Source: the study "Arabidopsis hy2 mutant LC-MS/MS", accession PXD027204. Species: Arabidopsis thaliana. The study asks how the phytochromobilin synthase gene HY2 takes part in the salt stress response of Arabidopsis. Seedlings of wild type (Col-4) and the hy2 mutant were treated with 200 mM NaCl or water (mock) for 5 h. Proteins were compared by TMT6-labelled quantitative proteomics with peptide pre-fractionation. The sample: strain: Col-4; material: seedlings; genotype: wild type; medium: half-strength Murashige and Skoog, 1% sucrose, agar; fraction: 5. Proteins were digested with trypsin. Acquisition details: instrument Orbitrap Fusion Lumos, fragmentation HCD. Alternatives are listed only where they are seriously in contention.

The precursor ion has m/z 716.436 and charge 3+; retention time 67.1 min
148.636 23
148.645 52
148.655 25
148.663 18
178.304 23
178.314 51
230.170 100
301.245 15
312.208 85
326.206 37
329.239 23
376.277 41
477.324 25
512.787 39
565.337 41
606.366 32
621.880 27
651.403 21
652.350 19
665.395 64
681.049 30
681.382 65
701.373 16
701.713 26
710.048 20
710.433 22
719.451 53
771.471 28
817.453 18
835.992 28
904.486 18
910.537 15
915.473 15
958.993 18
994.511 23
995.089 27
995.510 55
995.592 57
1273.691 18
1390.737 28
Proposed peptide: [TMT6plex]-VQK[TMT6plex]GEELSVIETK[TMT6plex]
How sure: confident, 99%
Modified residues: a TMT 6/10/11-plex tag on the N-terminus, a TMT 6/10/11-plex tag on K3 and a TMT 6/10/11-plex tag on K13
Elemental formula: C87[13C]12H170N19[15N]3O29
Backbone bonds with an ion: 8 of 12
Source protein: Magnesium-chelatase subunit ChlI-2, chloroplastic (CHLI2, Q5XF33)
Assigned peaks: 230.170 [cleaved tag], 301.245 [a(1)], 329.239 [b(1)], 376.277 [y(1)], 477.324 [y(2)], 565.337 [b(6)++], 606.366 [y(3)], 621.880 [b(7)++], 665.395 [b(8)++], 710.433 [prec-H2O+++], 719.451 [y(4)], 771.471 [b(10)++], 835.992 [b(11)++]